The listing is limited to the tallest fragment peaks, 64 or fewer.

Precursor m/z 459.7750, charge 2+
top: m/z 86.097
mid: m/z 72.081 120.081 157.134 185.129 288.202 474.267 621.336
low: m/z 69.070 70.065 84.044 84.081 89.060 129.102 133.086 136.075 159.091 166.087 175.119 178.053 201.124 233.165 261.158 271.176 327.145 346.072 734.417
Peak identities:
y1 +R	175.12
y2 +L	288.20
y4 +GE	474.27
y5 +F	621.34
y6 +I	734.42
b2 +LA	185.13
y2-17	271.18
a2	157.13
internal-IF-28	233.17
internal-IF	261.16
Imm-E-18	84.04
Imm-L/I	86.10
Imm-F	120.08
Peptide call: LAIFGELR, 99%
Modified residues: none
Elemental formula: C43H71N11O11
Neutral mass: 917.535 Da

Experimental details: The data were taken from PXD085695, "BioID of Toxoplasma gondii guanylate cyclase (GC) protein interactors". Sampled organism(s): Toxoplasma gondii RH. Sample conditions: strain: RH; material: tachyzoites (purified from human foreskin fibroblasts); treatment: biotin 160 µM; time: 18 h; medium: D10 medium on human foreskin fibroblasts; extract: streptavidin pull-down of biotinylated proteins, on-bead trypsin digest. Protein cleavage by trypsin. Analysis was carried out on Q Exactive.